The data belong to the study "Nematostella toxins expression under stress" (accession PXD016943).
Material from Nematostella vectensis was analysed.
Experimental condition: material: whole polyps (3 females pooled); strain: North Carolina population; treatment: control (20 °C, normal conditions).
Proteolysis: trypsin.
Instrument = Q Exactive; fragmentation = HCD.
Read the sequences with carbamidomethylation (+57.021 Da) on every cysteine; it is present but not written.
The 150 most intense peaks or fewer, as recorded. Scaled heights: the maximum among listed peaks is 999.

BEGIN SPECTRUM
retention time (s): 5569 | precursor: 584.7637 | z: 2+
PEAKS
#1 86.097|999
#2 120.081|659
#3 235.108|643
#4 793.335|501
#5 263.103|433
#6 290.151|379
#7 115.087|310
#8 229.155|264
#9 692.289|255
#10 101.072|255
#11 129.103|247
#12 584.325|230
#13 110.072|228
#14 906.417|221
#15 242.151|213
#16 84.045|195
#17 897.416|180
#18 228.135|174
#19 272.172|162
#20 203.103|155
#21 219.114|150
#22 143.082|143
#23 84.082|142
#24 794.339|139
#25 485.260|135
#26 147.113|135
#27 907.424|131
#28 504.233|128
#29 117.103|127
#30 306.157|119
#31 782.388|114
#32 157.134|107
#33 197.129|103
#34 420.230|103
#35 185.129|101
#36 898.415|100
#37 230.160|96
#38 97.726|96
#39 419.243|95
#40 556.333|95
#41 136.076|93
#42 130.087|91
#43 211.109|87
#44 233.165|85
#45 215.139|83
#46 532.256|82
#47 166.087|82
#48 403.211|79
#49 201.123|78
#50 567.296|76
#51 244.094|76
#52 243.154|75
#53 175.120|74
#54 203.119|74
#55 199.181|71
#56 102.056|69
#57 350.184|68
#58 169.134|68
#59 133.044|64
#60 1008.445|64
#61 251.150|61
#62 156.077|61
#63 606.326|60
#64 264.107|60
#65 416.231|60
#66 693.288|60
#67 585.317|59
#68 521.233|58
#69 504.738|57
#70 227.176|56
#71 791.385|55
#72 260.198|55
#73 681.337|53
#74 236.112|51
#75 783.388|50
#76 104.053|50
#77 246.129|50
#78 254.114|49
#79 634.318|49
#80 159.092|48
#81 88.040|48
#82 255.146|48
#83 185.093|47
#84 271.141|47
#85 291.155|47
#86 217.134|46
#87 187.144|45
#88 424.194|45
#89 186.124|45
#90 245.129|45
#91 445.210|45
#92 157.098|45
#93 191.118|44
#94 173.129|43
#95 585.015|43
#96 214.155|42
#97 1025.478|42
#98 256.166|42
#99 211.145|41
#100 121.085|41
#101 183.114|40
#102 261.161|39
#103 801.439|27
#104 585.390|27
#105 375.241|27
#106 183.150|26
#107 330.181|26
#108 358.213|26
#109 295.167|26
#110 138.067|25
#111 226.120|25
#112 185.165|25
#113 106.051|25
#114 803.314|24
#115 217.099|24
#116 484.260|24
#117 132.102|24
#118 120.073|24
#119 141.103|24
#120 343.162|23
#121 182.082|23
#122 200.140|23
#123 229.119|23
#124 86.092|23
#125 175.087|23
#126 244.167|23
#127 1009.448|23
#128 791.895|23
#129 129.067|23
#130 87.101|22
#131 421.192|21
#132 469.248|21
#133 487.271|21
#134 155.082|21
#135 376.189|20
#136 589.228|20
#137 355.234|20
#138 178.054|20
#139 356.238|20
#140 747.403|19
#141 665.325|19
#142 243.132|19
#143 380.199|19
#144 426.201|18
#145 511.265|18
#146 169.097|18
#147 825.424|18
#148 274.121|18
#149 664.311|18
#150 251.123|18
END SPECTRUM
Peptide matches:
1. DFLTCEMPR [0.99]
Formula: C49H77N13O16S2
Error: +6.5 ppm
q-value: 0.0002
Protein: Tripeptidyl-peptidase 1 (NEMVEDRAFT_v1g242624, A7S3J9)
Order taken from the database: D1-F2
Ions assigned: 84.045 imm(E-H2O), 86.097 imm(L/I), 87.101 imm(L/I)+i, 88.040 a1, 102.056 imm(E), 104.053 imm(M), 120.081 imm(F), 121.085 imm(F)+i, 133.044 imm(C(cam)), 175.120 y1, 235.108 a2, 236.112 a2+i, 255.146 y2-NH3, 263.103 b2, 264.107 b2+i, 272.172 y2, 376.189 b3, 403.211 y3, 532.256 y4, 692.289 y5, 693.288 y5+i, 793.335 y6, 794.339 y6+i, 906.417 y7, 907.424 y7+i